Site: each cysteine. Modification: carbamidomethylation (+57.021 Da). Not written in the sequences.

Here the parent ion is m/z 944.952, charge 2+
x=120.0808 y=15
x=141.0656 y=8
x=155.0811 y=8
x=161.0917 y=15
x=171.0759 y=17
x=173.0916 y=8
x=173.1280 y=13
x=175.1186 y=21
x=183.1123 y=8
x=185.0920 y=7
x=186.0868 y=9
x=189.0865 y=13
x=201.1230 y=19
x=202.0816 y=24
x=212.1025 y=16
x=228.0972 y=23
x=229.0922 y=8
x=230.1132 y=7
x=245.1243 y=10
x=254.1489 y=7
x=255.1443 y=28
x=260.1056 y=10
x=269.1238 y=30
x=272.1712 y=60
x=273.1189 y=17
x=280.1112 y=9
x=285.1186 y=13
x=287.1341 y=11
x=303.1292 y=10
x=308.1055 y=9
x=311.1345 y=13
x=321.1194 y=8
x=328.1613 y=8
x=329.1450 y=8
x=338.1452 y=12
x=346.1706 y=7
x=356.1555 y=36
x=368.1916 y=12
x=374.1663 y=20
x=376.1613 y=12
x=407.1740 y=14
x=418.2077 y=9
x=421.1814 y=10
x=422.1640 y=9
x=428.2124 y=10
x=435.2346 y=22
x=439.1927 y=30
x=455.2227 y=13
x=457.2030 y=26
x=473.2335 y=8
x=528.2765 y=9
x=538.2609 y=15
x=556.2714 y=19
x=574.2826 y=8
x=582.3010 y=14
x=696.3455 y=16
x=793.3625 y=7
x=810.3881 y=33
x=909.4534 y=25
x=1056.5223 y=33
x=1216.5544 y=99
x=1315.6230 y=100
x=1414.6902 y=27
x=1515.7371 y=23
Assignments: 175.1186 = y1; 272.1712 = y2; 435.2346 = y3; 582.3010 = y4; 696.3455 = y5; 810.3881 = y6; 909.4534 = y7; 1056.5223 = y8; 1216.5544 = y9; 1315.6230 = y10; 1414.6902 = y11; 1515.7371 = y12; 189.0865 = b2; 303.1292 = b4; 374.1663 = b5; 574.2826 = b7; 255.1443 = y2-NH3; 418.2077 = y3-NH3; 793.3625 = y6-NH3; 171.0759 = b2-H2O; 228.0972 = b3-H2O; 285.1186 = b4-H2O; 356.1555 = b5-H2O; 457.2030 = b6-H2O; 556.2714 = b7-H2O; 161.0917 = a2; 346.1706 = a5; 155.0811 = int AT-H2O; 173.0916 = int AT; 173.1280 = int TV-CO; 183.1123 = int TV-H2O; 186.0868 = int GGA; 201.1230 = int TV; 202.0816 = int SGG; 212.1025 = int GAT-H2O; 229.0922 = int NN; 230.1132 = int GAT; 260.1056 = int VC; 273.1189 = int SGGA; 280.1112 = int CF-CO; 287.1341 = int GGAT; 308.1055 = int CF; 328.1613 = int VNN; 376.1613 = int NNF; 407.1740 = int VCF; 120.0808 = F immonium
Candidate sequences:
1) TSGGATVVCFVNNFYPR (confident)
PTMs: only the fixed ones
Formula: C84H125N23O25S
Calculated monoisotopic mass: 1887.8938 Da
Bond coverage: 14 of 16
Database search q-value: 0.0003
Species: Rattus norvegicus
Precursor neutral mass: 1887.889 Da
Order not fixed by the main ion series: T1-S2

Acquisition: Species sampled: Rattus norvegicus. Recorded for this sample: method: nanoLC-MS/MS, data-dependent acquisition, label-free. The protease here was trypsin.